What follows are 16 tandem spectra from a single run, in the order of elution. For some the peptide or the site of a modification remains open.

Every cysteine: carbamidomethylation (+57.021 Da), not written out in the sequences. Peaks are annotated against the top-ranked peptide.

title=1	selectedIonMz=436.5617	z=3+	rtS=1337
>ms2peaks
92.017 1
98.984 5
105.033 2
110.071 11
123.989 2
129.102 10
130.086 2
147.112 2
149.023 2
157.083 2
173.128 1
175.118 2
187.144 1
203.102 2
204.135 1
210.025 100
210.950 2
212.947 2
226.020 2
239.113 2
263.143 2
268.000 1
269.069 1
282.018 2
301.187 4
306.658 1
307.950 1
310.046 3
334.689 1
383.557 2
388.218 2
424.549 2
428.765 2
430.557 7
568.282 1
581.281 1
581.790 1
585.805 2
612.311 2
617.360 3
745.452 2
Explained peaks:
* 110.071 = immonium H
* 129.102 = y(1)-H2O
* 130.086 = y(1)-NH3
* 147.112 = y(1)
* 204.135 = y(2)
* 239.113 = b(2)
* 263.143 = y(5)^2
* 301.187 = y(3)
* 306.658 = y(6)^2
* 388.218 = y(4)
* 430.557 = precursor-H2O^3
* 581.281 = b(11)^2
* 585.805 = y(11)^2
* 612.311 = y(6)
Sequences that fit: {"HTEKSLSHSPGK": "very strong, 99%"}
Calculated monoisotopic mass: 1306.6630 Da
Share of listed intensity explained: 25%

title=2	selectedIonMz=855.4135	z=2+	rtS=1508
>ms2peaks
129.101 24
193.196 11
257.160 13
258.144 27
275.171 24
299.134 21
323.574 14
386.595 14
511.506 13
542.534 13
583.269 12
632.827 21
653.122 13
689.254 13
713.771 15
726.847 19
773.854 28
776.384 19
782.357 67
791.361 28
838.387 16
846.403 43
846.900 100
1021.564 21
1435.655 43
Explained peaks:
* 129.101 = y(1)-H2O
* 257.160 = y(2)-H2O
* 258.144 = y(2)-NH3
* 275.171 = y(2)
* 299.134 = b(4)-H2O
* 632.827 = y(10)^2
* 773.854 = b(14)-NH3^2
* 776.384 = y(13)^2
* 782.357 = b(14)^2
* 846.403 = precursor-H2O^2
* 846.900 = precursor-NH3^2
* 1021.564 = y(8)
* 1435.655 = b(13)
Sequences that fit: {"GTSAEQDNRFSNKQK": "strong, 85%"}
Calculated monoisotopic mass: 1708.8129 Da
Share of listed intensity explained: 71%

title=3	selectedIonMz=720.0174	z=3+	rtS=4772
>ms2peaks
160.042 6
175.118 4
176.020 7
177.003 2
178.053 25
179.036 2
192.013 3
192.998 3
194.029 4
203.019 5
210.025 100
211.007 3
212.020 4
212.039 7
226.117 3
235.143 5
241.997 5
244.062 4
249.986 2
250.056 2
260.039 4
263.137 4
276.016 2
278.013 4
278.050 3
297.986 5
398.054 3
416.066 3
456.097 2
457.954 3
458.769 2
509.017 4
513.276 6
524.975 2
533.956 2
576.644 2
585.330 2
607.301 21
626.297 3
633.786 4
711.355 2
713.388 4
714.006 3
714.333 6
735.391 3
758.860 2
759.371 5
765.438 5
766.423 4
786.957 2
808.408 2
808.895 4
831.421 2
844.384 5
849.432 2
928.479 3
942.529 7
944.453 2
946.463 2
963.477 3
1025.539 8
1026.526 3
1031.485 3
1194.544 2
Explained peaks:
* 175.118 = y(1)
* 585.330 = b(5)
* 607.301 = y(5)
* 713.388 = b(6)
* 714.006 = precursor-NH3^3
* 735.391 = y(6)
* 849.432 = y(7)
* 944.453 = b(8)
* 963.477 = y(8)
* 1031.485 = b(9)
* 1194.544 = b(10)
Sequences that fit: {"SIREVQCASYNNKPFMGR picked at isotope +1": "strong, 90%"}
Calculated monoisotopic mass: 2156.0255 Da
Share of listed intensity explained: 14%

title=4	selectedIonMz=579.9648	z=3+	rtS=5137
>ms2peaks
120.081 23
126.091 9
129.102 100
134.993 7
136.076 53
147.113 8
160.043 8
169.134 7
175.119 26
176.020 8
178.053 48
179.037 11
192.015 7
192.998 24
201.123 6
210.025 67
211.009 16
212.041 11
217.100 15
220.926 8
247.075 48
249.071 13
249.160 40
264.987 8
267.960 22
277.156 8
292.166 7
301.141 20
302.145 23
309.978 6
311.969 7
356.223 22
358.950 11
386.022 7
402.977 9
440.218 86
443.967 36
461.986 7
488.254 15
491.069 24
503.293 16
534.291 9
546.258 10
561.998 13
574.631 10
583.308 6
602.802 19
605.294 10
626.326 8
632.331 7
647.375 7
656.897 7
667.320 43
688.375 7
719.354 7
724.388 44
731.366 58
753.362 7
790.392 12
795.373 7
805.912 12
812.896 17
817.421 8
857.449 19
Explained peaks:
* 136.076 = immonium Y
* 175.119 = y(1)
* 249.160 = a(2)
* 277.156 = b(2)
* 503.293 = y(4)
* 534.291 = b(4)
* 546.258 = y(9)^2
* 602.802 = y(10)^2
* 632.331 = y(5)
* 647.375 = b(5)
* 667.320 = y(11)^2
* 731.366 = y(12)^2
* 812.896 = y(13)^2
* 857.449 = y(7)
Sequences that fit: {"LYKELPDPQESIQR with a sodium ion in place of a proton (+21.982 Da); the site is not settled": "strong, 90%"}
Protein's organism: Bos taurus

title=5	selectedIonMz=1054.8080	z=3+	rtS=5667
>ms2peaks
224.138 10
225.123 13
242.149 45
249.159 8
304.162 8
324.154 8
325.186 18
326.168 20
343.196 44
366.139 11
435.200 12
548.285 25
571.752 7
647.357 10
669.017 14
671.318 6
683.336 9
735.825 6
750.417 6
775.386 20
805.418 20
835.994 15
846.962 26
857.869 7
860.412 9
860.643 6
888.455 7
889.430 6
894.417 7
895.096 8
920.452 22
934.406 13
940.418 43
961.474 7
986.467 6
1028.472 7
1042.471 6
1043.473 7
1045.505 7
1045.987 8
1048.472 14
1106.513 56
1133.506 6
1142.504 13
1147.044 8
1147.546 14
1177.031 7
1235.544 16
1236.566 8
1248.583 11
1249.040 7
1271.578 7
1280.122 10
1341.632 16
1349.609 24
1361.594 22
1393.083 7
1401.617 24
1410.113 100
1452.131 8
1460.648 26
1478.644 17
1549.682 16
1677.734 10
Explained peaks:
* 224.138 = b(2)-H2O
* 225.123 = b(2)-NH3
* 242.149 = b(2)
* 304.162 = y(2)
* 324.154 = int(PPE)
* 325.186 = b(3)-H2O
* 326.168 = b(3)-NH3
* 343.196 = b(3)
* 435.200 = y(3)
* 548.285 = y(4)
* 647.357 = y(5)
* 805.418 = y(7)
* 920.452 = y(8)
* 940.418 = y(26)^3
* 1028.472 = b(19)^2
* 1048.472 = precursor-H2O^3
* 1106.513 = y(10)
* 1235.544 = y(11)
* 1249.040 = b(24)-H2O^2
* 1349.609 = y(12)
* 1361.594 = y(25)^2
* 1401.617 = y(26)-NH3^2
* 1410.113 = y(26)^2
* 1452.131 = y(27)-NH3^2
* 1460.648 = y(27)^2
* 1478.644 = y(13)
* 1549.682 = y(14)
* 1677.734 = y(15)
Sequences that fit: {"QLTPPEGSSKSEQDQAENEGEDSAVLMER picked at isotope +1": "strong, 90%"}
Calculated monoisotopic mass: 3160.4102 Da
Share of listed intensity explained: 65%

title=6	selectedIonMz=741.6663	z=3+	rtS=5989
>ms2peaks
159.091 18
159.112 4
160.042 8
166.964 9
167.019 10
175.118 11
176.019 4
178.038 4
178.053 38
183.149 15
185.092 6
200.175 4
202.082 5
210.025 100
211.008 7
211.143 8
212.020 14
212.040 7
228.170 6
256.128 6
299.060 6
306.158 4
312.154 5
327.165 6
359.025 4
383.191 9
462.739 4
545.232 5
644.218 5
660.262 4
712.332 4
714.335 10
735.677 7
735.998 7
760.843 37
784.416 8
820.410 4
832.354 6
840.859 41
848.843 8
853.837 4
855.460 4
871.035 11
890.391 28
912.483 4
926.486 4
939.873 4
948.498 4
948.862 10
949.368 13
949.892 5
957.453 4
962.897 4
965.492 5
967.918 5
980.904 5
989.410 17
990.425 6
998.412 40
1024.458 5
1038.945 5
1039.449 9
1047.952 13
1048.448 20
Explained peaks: no ion series assigned
Sequences that fit: no reliable match

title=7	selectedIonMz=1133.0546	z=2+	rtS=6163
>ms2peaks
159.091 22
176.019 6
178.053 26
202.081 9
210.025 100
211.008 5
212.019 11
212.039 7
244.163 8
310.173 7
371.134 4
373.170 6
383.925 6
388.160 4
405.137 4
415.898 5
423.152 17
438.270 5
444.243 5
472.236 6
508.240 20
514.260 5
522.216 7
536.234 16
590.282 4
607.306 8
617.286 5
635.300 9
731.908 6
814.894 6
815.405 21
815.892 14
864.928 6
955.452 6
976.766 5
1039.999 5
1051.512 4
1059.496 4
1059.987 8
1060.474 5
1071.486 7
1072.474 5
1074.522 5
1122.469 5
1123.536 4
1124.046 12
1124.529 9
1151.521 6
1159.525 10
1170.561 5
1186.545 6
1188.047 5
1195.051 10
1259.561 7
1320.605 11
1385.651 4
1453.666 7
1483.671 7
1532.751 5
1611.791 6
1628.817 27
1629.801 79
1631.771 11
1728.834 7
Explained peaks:
* 310.173 = y(2)
* 405.137 = b(4)-H2O
* 423.152 = b(4)
* 438.270 = y(3)
* 508.240 = a(5)
* 536.234 = b(5)
* 607.306 = a(6)
* 617.286 = b(6)-H2O
* 635.300 = b(6)
* 814.894 = y(13)^2
* 955.452 = y(7)
* 1123.536 = precursor-NH3^2
* 1124.046 = precursor-NH3^2+i
* 1151.521 = y(9)-H2O
* 1611.791 = y(13)-NH3
* 1628.817 = y(13)
Sequences that fit: {"YGSDIVPFSKVDEEQMKYK picked at isotope +2": "weak, 55%", "YGSDIVPFSKVDEEQ(+0.98)MKYK picked at isotope +1": "very weak, 30%"}
A deamidated peptide is hard to tell from a heavier isotope of the unmodified one.
Protein's organism: Homo sapiens

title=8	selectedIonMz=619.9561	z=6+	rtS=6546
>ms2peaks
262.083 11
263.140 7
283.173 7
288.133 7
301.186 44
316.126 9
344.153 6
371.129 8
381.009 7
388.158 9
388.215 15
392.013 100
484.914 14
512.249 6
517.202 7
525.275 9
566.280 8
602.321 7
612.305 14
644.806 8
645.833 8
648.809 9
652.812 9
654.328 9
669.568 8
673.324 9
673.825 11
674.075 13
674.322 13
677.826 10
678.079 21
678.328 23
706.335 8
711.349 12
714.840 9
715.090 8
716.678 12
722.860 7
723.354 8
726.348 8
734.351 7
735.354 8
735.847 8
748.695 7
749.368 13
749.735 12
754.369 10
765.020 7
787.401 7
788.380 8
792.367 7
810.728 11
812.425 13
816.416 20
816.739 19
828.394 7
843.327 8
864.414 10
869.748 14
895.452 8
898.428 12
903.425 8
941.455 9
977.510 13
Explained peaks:
* 263.140 = y(5)^2
* 283.173 = y(3)-H2O
* 301.186 = y(3)
* 344.153 = int(AGNT)
* 371.129 = b(3)-NH3
* 388.158 = b(3)
* 388.215 = y(4)
* 517.202 = b(4)
* 525.275 = y(5)
* 612.305 = y(6)
* 654.328 = y(12)^2
* 716.678 = y(19)^3
* 722.860 = y(13)^2
* 754.369 = y(20)^3
* 787.401 = y(21)^3
* 812.425 = y(8)
* 816.416 = y(22)^3
* 843.327 = b(8)-NH3
* 869.748 = y(23)^3
* 903.425 = y(24)^3
* 941.455 = y(17)^2
Sequences that fit: {"SNWEAGNTFTCSVLHEGLH(+15.99)NHHTEKSLSHSPGK": "very weak, 35%", "SNWEAGNTFTCSVLHEGLHNH(+15.99)HTEKSLSHSPGK": "very weak, 15%", "SNWEAGNTFTCSVLH(+15.99)EGLHNHHTEKSLSHSPGK": "very weak, 15%", "SNWEAGNTFTCSVLHEGLHNHH(+15.99)TEKSLSHSPGK": "very weak, 5%"}
The peaks do not settle the modification site.

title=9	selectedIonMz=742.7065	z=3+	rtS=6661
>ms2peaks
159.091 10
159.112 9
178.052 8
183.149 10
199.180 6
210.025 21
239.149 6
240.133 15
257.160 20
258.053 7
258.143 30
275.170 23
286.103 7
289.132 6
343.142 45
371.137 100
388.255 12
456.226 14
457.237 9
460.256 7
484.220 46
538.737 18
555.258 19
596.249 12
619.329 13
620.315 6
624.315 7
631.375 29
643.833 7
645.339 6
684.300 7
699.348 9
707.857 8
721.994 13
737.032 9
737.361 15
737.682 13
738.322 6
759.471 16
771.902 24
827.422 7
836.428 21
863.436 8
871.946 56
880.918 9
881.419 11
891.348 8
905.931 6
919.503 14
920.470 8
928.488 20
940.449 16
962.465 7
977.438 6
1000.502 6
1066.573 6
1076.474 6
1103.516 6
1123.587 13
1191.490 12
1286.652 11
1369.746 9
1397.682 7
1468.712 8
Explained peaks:
* 257.160 = y(2)-H2O
* 258.053 = b(2)
* 258.143 = y(2)-NH3
* 275.170 = y(2)
* 289.132 = int(CK)
* 343.142 = a(3)
* 371.137 = b(3)
* 388.255 = y(3)
* 456.226 = a(4)
* 457.237 = int(AEKQ)
* 460.256 = y(8)^2
* 484.220 = b(4)
* 555.258 = b(5)
* 619.329 = y(16)^3
* 631.375 = y(6)
* 643.833 = y(11)^2
* 684.300 = b(6)
* 699.348 = y(12)-NH3^2
* 707.857 = y(12)^2
* 737.032 = precursor-NH3^3
* 737.361 = precursor-NH3^3+i
* 759.471 = y(7)
* 771.902 = y(13)^2
* 827.422 = y(14)-H2O^2
* 836.428 = y(14)^2
* 863.436 = y(15)-NH3^2
* 871.946 = y(15)^2
* 919.503 = y(8)
* 928.488 = y(16)^2
* 940.449 = b(8)
* 1066.573 = y(9)
* 1103.516 = b(9)
* 1123.587 = y(10)
* 1286.652 = y(11)
* 1397.682 = y(12)-NH3
Sequences that fit: {"CN(-17.03)LLAEKQYGFCKGSVIQK": "moderate, 75%"}

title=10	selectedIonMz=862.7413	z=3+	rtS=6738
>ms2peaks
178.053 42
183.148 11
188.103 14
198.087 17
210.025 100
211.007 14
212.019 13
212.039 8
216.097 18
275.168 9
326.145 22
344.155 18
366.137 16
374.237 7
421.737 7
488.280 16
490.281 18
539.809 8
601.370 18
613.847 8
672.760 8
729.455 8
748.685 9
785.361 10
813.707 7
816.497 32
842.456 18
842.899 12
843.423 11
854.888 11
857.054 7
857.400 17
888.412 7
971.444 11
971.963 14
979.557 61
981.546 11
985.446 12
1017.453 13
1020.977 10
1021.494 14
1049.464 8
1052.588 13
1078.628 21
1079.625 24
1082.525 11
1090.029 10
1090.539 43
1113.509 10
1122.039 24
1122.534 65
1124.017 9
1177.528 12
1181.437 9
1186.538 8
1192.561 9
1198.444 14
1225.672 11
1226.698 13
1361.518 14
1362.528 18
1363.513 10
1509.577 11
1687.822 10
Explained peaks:
* 188.103 = a(2)
* 198.087 = b(2)-H2O
* 216.097 = b(2)
* 275.168 = y(2)
* 326.145 = b(3)-H2O
* 344.155 = b(3)
* 374.237 = y(3)
* 488.280 = y(4)
* 490.281 = y(8)^2
* 539.809 = y(9)^2
* 601.370 = y(5)
* 729.455 = y(6)
* 816.497 = y(7)
* 857.054 = precursor-NH3^3
* 979.557 = y(8)
* 1078.628 = y(9)
* 1079.625 = y(9)+i
* 1090.029 = y(19)-CH4SO^2
* 1113.509 = y(19)-NH3^2
* 1122.039 = y(19)^2
* 1177.528 = y(20)-NH3^2
* 1181.437 = b(11)-NH3
* 1198.444 = b(11)
* 1225.672 = y(10)
* 1361.518 = b(12)
* 1362.528 = b(12)+i
Sequences that fit: {"NTQPIM(+15.99)DTDGSYFVYSKLNVQK with a sodium ion in place of a proton (+21.982 Da) (unlocalised)": "strong, 85%"}

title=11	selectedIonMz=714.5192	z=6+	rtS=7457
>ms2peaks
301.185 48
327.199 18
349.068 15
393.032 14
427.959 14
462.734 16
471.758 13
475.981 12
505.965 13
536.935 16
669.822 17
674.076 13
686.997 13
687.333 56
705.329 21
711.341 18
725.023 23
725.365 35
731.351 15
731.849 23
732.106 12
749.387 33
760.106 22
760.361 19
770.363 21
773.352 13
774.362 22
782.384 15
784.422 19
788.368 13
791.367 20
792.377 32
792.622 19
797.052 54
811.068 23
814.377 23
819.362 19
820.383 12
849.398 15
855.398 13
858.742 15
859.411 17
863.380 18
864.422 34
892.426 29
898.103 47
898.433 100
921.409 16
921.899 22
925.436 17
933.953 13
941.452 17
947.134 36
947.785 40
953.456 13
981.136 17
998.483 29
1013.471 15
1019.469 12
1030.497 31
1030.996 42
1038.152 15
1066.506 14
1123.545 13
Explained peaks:
* 301.185 = y(3)
* 327.199 = b(3)
* 711.341 = y(19)^3
* 784.422 = b(7)
* 811.068 = y(22)^3
* 864.422 = y(23)^3
* 898.103 = y(24)^3
* 898.433 = y(24)^3+i
* 947.134 = y(25)^3
* 953.456 = b(8)-NH3
* 1066.506 = y(19)^2
Sequences that fit: {"LNVQKSNWEAGNTFTCSVLHEGLHNHHTEKSLSHSPGK picked at isotope +1": "very weak, 35%", "LNVQKSNWEAGNTFTCSVLHEGLHN(+0.98)HHTEKSLSHSPGK": "very weak, 20%", "LNVQKSNWEAGN(+0.98)TFTCSVLHEGLHNHHTEKSLSHSPGK": "very weak, 5%"}
A deamidated peptide is hard to tell from a heavier isotope of the unmodified one.

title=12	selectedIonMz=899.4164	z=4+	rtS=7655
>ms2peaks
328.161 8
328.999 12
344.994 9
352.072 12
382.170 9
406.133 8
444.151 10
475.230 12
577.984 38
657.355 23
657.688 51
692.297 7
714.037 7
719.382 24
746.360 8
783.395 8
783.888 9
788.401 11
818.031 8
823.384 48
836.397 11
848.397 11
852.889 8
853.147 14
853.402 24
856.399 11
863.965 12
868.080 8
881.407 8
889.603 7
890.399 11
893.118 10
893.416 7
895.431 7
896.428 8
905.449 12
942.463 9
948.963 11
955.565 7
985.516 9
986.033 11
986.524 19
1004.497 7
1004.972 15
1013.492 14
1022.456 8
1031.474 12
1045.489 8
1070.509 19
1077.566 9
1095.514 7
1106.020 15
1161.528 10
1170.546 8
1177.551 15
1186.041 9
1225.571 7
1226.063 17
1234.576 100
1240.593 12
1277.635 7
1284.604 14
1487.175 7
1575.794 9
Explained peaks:
* 328.161 = b(4)
* 444.151 = int(PCAD)
* 475.230 = b(5)
* 692.297 = b(7)-NH3
* 788.401 = y(14)^2
* 823.384 = y(22)^3
* 836.397 = y(8)
* 856.399 = y(23)^3
* 881.407 = y(32)^4
* 905.449 = y(16)^2
* 948.963 = y(17)^2
* 1004.497 = y(18)-NH3^2
* 1070.509 = y(19)^2
* 1106.020 = y(20)^2
* 1186.041 = y(21)^2
* 1225.571 = y(22)-H2O^2
* 1226.063 = y(22)-NH3^2
* 1234.576 = y(22)^2
* 1575.794 = y(14)
Sequences that fit: {"AAANFFSASCVPCADQSSFPKLCQLCAGKGTDK picked at isotope +1": "strong, 90%"}
Calculated monoisotopic mass: 3592.6207 Da
Share of listed intensity explained: 37%
Protein's organism: Bos taurus

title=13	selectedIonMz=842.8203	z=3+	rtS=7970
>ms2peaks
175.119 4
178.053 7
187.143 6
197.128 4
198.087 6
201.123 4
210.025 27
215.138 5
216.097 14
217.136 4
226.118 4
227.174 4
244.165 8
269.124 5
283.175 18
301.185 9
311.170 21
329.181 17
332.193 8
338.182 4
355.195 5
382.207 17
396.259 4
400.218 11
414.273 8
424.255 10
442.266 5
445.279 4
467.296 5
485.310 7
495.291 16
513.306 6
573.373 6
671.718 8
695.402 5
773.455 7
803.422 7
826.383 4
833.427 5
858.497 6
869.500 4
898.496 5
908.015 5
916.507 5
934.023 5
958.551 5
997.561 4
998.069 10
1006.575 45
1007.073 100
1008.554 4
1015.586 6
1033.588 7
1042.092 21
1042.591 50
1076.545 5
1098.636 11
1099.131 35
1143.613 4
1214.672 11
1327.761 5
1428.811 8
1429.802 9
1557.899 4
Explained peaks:
* 198.087 = b(3)-H2O
* 201.123 = y(2)-NH3
* 216.097 = b(3)
* 301.185 = a(4)
* 311.170 = b(4)-H2O
* 329.181 = b(4)
* 332.193 = y(3)
* 414.273 = a(5)
* 424.255 = b(5)-H2O
* 442.266 = b(5)
* 445.279 = y(4)
* 485.310 = a(6)
* 495.291 = b(6)-H2O
* 513.306 = b(6)
* 573.373 = y(5)
* 773.455 = y(7)
* 869.500 = y(8)-NH3
* 997.561 = y(9)-NH3
* 998.069 = y(19)-NH3^2
* 1006.575 = y(19)^2
* 1007.073 = y(19)^2+i
* 1033.588 = y(20)-NH3^2
* 1042.092 = y(20)^2
* 1042.591 = y(20)^2+i
* 1098.636 = y(21)^2
* 1099.131 = y(21)^2+i
* 1214.672 = y(11)
* 1327.761 = y(12)
* 1428.811 = y(13)
* 1429.802 = y(13)+i
Sequences that fit: {"GGTILAPTVSAKTIAEQLAEKINAK picked at isotope +2": "strong, 90%"}
Calculated monoisotopic mass: 2523.4272 Da
Share of listed intensity explained: 67%

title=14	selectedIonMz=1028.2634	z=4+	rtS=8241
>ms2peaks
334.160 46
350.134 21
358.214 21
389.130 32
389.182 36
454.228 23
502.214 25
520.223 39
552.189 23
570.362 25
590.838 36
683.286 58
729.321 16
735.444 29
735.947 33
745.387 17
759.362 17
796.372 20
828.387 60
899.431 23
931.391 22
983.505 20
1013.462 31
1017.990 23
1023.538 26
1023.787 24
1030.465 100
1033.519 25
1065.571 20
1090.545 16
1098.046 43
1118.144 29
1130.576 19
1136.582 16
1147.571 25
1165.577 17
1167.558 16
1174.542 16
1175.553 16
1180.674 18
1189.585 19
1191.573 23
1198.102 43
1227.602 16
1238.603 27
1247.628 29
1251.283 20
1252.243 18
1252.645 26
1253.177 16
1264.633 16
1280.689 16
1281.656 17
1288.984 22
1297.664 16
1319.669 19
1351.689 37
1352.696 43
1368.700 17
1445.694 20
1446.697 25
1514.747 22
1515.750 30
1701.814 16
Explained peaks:
* 358.214 = b(3)
* 899.431 = b(16)-H2O^2
* 1033.519 = y(18)^2
* 1098.046 = y(19)^2
* 1136.582 = y(10)
* 1147.571 = y(20)^2
* 1189.585 = y(21)-NH3^2
* 1198.102 = y(21)^2
* 1227.602 = y(32)^3
* 1247.628 = y(22)^2
* 1251.283 = y(33)^3
* 1288.984 = y(34)^3
* 1352.696 = y(24)-H2O^2
Sequences that fit: {"MLLADQGQSWKEEVVTVETWQEGSLKASCLYGQLPK picked at isotope +1": "weak, 60%", "MLLADQGQ(+0.98)SWKEEVVTVETWQEGSLKASCLYGQLPK": "very weak, 10%", "MLLADQ(+0.98)GQSWKEEVVTVETWQEGSLKASCLYGQLPK": "very weak, 10%"}
Protein's organism: Homo sapiens

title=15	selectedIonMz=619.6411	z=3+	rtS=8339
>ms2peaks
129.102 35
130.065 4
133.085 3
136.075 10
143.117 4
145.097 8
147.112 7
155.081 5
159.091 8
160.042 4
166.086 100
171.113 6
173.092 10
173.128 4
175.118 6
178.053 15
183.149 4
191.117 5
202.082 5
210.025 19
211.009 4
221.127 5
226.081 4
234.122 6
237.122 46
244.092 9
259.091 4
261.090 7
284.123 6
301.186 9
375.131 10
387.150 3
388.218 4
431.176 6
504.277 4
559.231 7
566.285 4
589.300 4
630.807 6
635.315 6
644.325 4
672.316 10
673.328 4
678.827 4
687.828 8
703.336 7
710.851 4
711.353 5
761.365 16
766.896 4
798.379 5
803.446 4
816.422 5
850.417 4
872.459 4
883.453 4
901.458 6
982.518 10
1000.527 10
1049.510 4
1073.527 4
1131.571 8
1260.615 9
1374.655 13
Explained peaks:
* 143.117 = int(VA-CO)
* 145.097 = a(2)
* 155.081 = b(2)-H2O
* 166.086 = y(1)
* 171.113 = int(VA)
* 173.092 = b(2)
* 226.081 = int(EN-H2O)
* 237.122 = y(2)
* 244.092 = int(EN)
* 259.091 = int(EE)
* 261.090 = int(ME)
* 284.123 = b(3)-H2O
* 375.131 = int(MEN)
* 387.150 = int(EEQ)
* 431.176 = b(4)
* 559.231 = b(5)
* 566.285 = b(10)^2
* 630.807 = b(11)^2
* 644.325 = a(6)
* 672.316 = b(6)
* 678.827 = b(12)-H2O^2
* 687.828 = b(12)^2
* 761.365 = b(13)^2
* 883.453 = b(8)-H2O
* 901.458 = b(8)
* 982.518 = b(9)-H2O
* 1000.527 = b(9)
* 1131.571 = b(10)
* 1260.615 = b(11)
* 1374.655 = b(12)
Sequences that fit: {"ATEEQLKTVMENFVAF": "very strong, 99%"}
Calculated monoisotopic mass: 1855.9026 Da
Share of listed intensity explained: 61%
Protein's organism: Bos taurus

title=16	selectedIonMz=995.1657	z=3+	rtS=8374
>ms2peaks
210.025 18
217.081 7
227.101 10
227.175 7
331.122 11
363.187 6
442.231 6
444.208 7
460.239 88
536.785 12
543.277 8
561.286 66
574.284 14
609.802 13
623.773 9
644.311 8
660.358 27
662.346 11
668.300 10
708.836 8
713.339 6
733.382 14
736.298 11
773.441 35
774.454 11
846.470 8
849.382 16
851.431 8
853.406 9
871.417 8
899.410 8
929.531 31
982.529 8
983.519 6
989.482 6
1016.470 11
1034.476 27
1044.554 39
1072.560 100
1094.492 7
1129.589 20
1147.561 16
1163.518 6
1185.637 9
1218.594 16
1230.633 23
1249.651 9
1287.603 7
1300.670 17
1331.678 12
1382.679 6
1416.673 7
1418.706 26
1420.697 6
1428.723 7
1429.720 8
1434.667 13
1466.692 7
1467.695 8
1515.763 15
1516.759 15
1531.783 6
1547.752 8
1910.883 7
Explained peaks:
* 668.300 = y(11)^2
* 733.382 = b(7)
* 989.482 = b(18)^2
* 1129.589 = b(11)-NH3
* 1382.679 = y(24)-H2O^2
* 1418.706 = b(25)^2
Sequences that fit: {"EAGLSFKKGDILQIM(+15.99)SQDDATWWQAK picked at isotope +1": "very weak, 20%", "QKEGYGNVTLFEDIGAEQLLSNGRESK picked at isotope +1": "very weak, 5%"}
Another sequence also explains some of the peaks.

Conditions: Species listed for the study: Homo sapiens and Mus musculus. The peptides come from proteins digested with trypsin. The experiment used Q Exactive as its mass spectrometer.